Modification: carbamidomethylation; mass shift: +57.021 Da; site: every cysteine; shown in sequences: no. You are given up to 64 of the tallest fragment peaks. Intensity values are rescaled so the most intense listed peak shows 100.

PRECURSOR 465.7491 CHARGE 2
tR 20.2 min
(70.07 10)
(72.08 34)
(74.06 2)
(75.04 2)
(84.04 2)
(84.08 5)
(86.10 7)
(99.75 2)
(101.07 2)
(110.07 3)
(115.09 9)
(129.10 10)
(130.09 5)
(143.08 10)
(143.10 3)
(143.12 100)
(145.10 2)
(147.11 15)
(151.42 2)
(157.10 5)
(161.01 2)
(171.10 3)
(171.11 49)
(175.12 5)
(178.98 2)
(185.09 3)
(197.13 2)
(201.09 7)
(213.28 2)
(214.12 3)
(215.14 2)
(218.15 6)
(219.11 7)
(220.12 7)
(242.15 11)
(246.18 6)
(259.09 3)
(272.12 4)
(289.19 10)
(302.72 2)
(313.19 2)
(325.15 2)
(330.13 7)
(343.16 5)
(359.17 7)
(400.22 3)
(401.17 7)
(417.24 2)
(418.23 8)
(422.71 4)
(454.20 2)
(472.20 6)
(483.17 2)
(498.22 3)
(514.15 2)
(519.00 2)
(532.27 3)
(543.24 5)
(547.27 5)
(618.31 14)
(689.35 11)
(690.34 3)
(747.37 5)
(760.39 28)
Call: AVAAAEEAAK
Match confidence: very high
Modified residues: none
Formula: C39H67N11O15
Calculated monoisotopic mass: 929.4818 Da
Backbone bonds with an ion: 8 of 9
Taxon: Caenorhabditis elegans
Observed mass: 929.484 Da
Stretches of unproven order: A1-V2
Ions assigned:
imm V	72.08
imm E-H2O	84.04
imm K-NH3	84.08
internal AA-CO	115.09
y1-H2O	129.10
y1-NH3	130.09
internal AA	143.08
a2	143.12
y1	147.11
b2	171.11
internal AE	201.09
internal AAA	214.12
y2	218.15
b3	242.15
internal EE	259.09
internal AAE	272.12
y3	289.19
b4	313.19
internal AEE	330.13
internal AAAE	343.16
y4-H2O	400.22
internal AAEE	401.17
y4	418.23
y5	547.27
y6	618.31
y7	689.35
y8	760.39

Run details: Species listed for the study: Caenorhabditis elegans and Homo sapiens. Enzyme used for proteolysis: trypsin. Instrument: Q Exactive HF, HCD.